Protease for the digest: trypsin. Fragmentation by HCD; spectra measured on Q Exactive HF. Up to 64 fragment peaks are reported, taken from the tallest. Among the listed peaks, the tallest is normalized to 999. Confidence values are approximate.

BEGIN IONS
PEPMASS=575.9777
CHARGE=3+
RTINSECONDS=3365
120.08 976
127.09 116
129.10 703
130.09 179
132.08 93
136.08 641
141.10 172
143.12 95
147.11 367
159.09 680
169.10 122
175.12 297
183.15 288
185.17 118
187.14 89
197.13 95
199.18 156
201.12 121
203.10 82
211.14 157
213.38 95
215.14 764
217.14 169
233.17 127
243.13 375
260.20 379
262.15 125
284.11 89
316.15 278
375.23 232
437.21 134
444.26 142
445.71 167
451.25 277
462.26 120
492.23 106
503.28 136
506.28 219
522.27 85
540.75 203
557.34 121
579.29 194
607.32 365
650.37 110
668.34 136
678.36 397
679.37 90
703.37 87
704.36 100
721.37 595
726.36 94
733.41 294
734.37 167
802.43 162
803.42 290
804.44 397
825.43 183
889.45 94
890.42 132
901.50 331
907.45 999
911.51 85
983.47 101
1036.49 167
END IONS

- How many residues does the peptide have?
  17 residues in total.

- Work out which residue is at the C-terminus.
  Lysine, K.

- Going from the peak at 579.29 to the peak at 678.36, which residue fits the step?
  Gap: 99.07 | Match: valine (V) | Residue mass: 99.07

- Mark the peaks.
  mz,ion
120.08,imm F
129.10,y1-H2O
678.36,b7
260.20,y2
147.11,y1
901.50,y9
733.41,y7
316.15,EVS internal
451.25,y9++
579.29,b6
825.43,b8
130.09,y1-NH3
650.37,y13-H2O++
522.27,b5

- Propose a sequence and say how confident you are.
  N(+0.98)GHVLGVFPAGEVSTIK
Chance of being right: 95%

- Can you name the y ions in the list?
  y1, y2, y7 and y9.

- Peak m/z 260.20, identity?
  Identity of m/z 260.20: y2 - the last 2 residues (IK), charge 1+.